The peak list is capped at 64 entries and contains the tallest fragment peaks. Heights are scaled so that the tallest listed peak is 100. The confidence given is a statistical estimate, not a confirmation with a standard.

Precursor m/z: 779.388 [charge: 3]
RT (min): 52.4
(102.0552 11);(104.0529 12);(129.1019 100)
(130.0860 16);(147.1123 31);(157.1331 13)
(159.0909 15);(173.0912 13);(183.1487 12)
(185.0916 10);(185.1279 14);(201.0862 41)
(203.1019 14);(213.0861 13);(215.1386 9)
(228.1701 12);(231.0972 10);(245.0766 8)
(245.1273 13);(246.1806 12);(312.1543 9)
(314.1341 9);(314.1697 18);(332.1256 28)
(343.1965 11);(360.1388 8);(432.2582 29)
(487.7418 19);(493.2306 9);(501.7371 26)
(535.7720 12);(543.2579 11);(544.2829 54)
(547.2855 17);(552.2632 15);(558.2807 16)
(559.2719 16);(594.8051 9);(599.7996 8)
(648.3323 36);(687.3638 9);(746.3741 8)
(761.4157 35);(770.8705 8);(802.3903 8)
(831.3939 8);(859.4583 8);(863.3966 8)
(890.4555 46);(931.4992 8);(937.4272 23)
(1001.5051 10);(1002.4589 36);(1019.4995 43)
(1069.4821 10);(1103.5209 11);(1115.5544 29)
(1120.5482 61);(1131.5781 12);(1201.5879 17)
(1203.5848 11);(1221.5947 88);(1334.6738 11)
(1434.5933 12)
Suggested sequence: KVDTDKDEAITTEELTDWVK - confident
Modified residues: none
Monoisotopic mass: 2335.1431 Da
Intensity explained: 72%
Residues the ladder does not order: K1-V2, T4-D5, E8-A9
Fragment assignments: 102.0552: imm. E, 129.1019: y1-H2O, 130.0860: y1-NH3, 147.1123: y1, 157.1331: int. AI-CO, 159.0909: imm. W, 173.0912: int. EA-CO, 185.0916: int. TT-H2O, 185.1279: int. AI, 201.0862: int. EA, 203.1019: int. TT, 213.0861: int. TE-H2O, 215.1386: int. IT, 228.1701: b2, 231.0972: int. TE, 245.0766: int. DE, 246.1806: y2, 314.1697: int. EAI, 343.1965: b3, 360.1388: int. TEE, 432.2582: y3, 493.2306: b9-NH3++, 501.7371: b9++, 547.2855: y4, 552.2632: y9-NH3++, 558.2807: b10++, 559.2719: b5, 599.7996: b11-H2O++, 648.3323: y5, 687.3638: b6, 761.4157: y6, 802.3903: b7, 890.4555: y7, 1019.4995: y8, 1103.5209: y9-NH3, 1115.5544: b10, 1120.5482: y9, 1203.5848: y10-H2O, 1221.5947: y10, 1334.6738: y11

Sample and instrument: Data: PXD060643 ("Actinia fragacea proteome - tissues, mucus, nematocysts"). The sample under study is from Actinia fragacea. Sample details: extract: SDT buffer protein extract, trypsin digest. Protease for the digest: trypsin. The data come from Q Exactive HF.